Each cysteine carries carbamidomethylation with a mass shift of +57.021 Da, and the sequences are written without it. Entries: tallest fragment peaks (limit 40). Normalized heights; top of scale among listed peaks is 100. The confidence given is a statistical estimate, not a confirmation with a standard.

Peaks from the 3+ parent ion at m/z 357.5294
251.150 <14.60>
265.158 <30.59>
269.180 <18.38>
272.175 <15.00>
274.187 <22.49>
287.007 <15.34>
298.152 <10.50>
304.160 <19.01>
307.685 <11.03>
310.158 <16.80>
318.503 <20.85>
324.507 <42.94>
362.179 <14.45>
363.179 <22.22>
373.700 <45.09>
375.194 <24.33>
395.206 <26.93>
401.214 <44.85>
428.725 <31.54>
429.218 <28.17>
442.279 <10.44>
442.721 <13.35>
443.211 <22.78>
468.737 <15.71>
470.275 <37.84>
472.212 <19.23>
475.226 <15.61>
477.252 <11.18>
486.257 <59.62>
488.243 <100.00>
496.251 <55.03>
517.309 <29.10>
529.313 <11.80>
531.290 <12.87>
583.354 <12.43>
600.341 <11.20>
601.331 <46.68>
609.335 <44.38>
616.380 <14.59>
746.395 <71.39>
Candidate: VPQHLTYGR
ID confidence: firm
Other contenders: none close
Explained intensity: 40%; Bonds covered: 5 of 8; Neutral mass: 1069.566 Da; Stretches of unproven order: P2-Q3, Y7-R9
Assigned peaks: y8+++ = 324.51, PQH internal = 363.18, y6++ = 373.70, y3 = 395.21, y7-H2O++ = 428.73, y7-NH3++ = 429.22, y8-H2O++ = 477.25, y8++ = 486.26, y4 = 496.25, y5 = 609.34, y6 = 746.40

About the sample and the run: Sample from Myxococcus xanthus. Sample details: material: cells; treatment: biotin 100 µM and cephalexin 35 µg/ml; time: 4 h; medium: 1% CTT liquid medium; extract: streptavidin enrichment of biotinylated proteins, on-bead tryptic digest. The proteins were cleaved with trypsin. For these measurements the instrument was Orbitrap Exploris 480 and fragmentation was done by HCD.